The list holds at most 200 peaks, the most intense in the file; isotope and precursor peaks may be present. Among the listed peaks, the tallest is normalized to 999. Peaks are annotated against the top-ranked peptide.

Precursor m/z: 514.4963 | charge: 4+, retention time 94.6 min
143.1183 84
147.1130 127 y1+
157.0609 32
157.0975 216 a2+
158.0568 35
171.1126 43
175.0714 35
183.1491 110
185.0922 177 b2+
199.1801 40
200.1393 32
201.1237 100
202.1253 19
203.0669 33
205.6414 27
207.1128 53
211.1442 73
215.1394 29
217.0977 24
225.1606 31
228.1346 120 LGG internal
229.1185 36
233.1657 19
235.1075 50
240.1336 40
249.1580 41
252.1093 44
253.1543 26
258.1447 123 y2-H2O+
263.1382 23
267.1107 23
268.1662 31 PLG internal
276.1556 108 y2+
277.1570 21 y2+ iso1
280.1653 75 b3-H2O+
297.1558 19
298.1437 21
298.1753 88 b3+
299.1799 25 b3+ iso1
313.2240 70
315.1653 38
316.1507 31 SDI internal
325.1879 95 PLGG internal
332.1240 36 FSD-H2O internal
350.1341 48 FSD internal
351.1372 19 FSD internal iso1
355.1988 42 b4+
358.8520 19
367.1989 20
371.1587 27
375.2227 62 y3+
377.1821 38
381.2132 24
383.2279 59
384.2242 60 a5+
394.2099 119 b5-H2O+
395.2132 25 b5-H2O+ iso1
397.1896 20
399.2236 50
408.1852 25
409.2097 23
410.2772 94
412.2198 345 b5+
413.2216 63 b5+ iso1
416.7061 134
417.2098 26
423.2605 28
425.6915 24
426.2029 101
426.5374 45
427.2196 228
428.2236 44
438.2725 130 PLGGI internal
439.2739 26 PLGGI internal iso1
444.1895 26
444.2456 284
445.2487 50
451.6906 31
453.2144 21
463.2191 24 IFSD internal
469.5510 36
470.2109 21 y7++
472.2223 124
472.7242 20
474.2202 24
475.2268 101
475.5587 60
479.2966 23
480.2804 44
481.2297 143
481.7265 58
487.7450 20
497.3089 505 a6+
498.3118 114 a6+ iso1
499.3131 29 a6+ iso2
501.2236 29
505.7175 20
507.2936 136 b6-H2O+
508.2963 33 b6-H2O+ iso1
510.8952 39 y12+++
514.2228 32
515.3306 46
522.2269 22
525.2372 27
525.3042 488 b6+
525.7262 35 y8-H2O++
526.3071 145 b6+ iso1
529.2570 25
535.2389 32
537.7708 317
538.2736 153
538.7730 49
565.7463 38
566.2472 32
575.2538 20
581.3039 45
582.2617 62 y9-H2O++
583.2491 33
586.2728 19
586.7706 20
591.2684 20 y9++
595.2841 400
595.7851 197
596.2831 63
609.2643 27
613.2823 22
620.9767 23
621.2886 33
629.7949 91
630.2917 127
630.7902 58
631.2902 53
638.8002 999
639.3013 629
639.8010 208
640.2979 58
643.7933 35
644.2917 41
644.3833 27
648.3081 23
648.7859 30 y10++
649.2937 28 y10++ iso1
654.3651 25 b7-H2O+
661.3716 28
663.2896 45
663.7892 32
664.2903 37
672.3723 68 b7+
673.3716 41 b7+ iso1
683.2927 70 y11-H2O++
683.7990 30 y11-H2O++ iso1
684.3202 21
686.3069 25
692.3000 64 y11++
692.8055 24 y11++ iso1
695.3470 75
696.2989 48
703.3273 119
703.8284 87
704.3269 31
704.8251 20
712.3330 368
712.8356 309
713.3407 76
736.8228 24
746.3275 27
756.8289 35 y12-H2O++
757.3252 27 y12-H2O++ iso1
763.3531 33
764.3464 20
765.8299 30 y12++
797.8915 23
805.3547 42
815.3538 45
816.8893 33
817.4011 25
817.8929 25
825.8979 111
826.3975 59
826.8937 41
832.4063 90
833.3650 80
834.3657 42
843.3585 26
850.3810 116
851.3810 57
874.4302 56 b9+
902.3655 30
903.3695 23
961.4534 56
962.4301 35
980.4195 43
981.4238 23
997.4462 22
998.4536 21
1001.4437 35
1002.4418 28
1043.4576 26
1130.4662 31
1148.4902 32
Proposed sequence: SPLGGIFSDIEHNH(+15.99)C(+57.02)VEK
Match confidence: 35%
Runners-up: SPLGGIFSDIEH(+15.99)NHC(+57.02)VEK (35%); something else (30%)

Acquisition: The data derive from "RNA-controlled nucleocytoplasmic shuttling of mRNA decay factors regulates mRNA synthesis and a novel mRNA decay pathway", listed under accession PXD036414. Species sampled: Saccharomyces cerevisiae. Sample conditions: treatment: anti-FLAG pull-down (bait Xrn1-FLAG); extract: SDS-PAGE in-gel tryptic digest. Digestion: trypsin. For these measurements the instrument was Q Exactive and fragmentation was done by HCD.